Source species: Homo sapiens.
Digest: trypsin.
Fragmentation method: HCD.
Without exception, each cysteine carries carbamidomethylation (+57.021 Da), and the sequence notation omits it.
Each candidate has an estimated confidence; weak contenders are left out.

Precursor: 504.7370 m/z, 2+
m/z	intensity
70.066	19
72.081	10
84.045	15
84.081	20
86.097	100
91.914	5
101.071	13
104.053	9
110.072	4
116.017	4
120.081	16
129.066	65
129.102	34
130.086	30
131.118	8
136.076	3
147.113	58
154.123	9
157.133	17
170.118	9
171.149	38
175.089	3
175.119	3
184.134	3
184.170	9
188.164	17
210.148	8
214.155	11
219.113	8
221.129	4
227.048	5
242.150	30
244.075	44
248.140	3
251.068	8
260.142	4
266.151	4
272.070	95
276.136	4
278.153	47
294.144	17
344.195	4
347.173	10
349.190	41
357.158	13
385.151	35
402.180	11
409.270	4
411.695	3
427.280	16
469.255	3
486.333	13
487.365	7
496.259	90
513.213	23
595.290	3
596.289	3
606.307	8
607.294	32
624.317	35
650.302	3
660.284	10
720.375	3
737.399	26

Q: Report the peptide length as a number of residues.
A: 8 residues.

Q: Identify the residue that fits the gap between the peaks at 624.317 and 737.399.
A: A residue mass of 113.084, that of leucine or isoleucine (L/I), matches the observed gap of 113.082.

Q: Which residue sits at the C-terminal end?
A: Lysine, written K.

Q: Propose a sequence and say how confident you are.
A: [-17.0265]-QCLQFAMK
Confidence: 0.99

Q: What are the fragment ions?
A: 84.045: a_1, 84.081: immonium K-NH3, 86.097: immonium L/I, 101.071: immonium Q, 104.053: immonium M, 120.081: immonium F, 129.102: y_1-H2O, 130.086: y_1-NH3, 147.113: y_1, 214.155: int(LQ-CO), 219.113: int(FA), 242.150: int(LQ), 244.075: a_2, 248.140: int(QF-CO), 260.142: y_2-H2O, 272.070: b_2, 276.136: int(QF), 278.153: y_2, 347.173: int(QFA), 349.190: y_3, 357.158: a_3, 385.151: b_3, 402.180: int(CLQ), 496.259: y_4, 513.213: b_4, 607.294: y_5-NH3, 624.317: y_5, 660.284: b_5, 720.375: y_6-NH3, 737.399: y_6

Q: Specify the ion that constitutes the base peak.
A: The peak at m/z 86.097 is the ion immonium L/I, which here means the immonium ion of leucine or isoleucine.